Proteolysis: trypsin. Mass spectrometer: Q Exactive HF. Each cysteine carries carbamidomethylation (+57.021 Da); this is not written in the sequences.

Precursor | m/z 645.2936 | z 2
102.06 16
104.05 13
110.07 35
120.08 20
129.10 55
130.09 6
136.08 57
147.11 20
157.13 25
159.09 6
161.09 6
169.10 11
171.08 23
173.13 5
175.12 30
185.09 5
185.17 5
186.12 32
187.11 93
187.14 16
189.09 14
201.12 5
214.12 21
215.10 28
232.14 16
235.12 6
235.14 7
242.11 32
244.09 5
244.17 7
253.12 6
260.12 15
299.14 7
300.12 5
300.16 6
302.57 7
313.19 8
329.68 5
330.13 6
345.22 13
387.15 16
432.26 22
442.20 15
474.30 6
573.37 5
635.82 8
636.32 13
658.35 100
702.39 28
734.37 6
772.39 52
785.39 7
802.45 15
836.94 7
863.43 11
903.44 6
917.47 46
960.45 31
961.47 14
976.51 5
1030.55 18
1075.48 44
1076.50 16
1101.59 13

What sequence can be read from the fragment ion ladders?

Precursor record: m/z 645.2936 | charge 2+ | neutral mass 1288.573 Da.

Starting from water plus a proton (19.018), the y series reads from the C-terminus:
y1 175.12: +156.10 = R
y2 232.14: +57.02 = G
y3 345.22: +113.08 = L/I
y4 432.26: +87.04 = S
y6 658.35: +226.09 = a gap that could be E + P
y7 772.39: +114.04 = N
y8 903.44: +131.05 = M
y9 960.45: +57.01 = G
y10 1075.48: +115.03 = D
Subtracting the last y ion from MH+: 214.10 = a gap that could be D + V

We read the b series from the N-terminus, starting from a proton (1.007):
b2 215.10: +214.09 = a gap that could be D + V
b3 330.13: +115.03 = D
b4 387.15: +57.02 = G

Putting the steps together: [214.09]DGMN[226.09]SLGR. This is not a full sequence. Leu and Ile weigh the same, so both are written L.

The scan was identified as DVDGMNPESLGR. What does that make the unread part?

- DV: calculated 214.095, observed 214.09
- PE: calculated 226.095, observed 226.09
Total: 1288.572 Da calculated, 1288.573 Da from the precursor.

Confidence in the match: confident
Labelled peaks: {"175.12": "y1", "232.14": "y2", "345.22": "y3", "432.26": "y4", "658.35": "y6", "329.68": "y6++", "772.39": "y7", "903.44": "y8", "960.45": "y9", "1075.48": "y10", "215.10": "b2", "330.13": "b3", "387.15": "b4", "187.11": "a2", "102.06": "immonium E", "104.05": "immonium M"}